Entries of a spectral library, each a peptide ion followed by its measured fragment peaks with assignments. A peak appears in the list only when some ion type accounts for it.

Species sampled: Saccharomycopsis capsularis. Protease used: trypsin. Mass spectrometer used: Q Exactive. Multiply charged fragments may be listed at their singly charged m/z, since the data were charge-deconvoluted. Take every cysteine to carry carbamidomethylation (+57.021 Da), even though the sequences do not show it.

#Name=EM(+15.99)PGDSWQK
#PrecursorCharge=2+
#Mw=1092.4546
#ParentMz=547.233
| m/z | rel_int | Annotation |
| ---: | ---: | ---: |
| 101.071 | 45 | Q immonium |
| 102.055 | 48 | a1 |
| 129.102 | 138 | y1-H2O |
| 130.086 | 39 | y1-NH3 |
| 147.112 | 119 | y1 |
| 159.091 | 130 | W immonium |
| 213.086 | 205 | b2-CH4SO |
| 257.160 | 45 | y2-H2O |
| 258.144 | 55 | y2-NH3 |
| 259.074 | 250 | b2-H2O |
| 270.107 | 156 | int PGD |
| 275.170 | 42 | y2 |
| 277.085 | 98 | b2 |
| 357.139 | 71 | int PGDS |
| 461.249 | 46 | y3 |
| 543.220 | 39 | int PGDSW |
| 663.302 | 38 | y5 |
| 671.278 | 26 | int PGDSWQ |
| 720.330 | 90 | y6 |
| 799.363 | 35 | y7-H2O |
| 800.355 | 48 | y7-NH3 |
| 817.380 | 1000 | y7 |
Estimated probability: 99%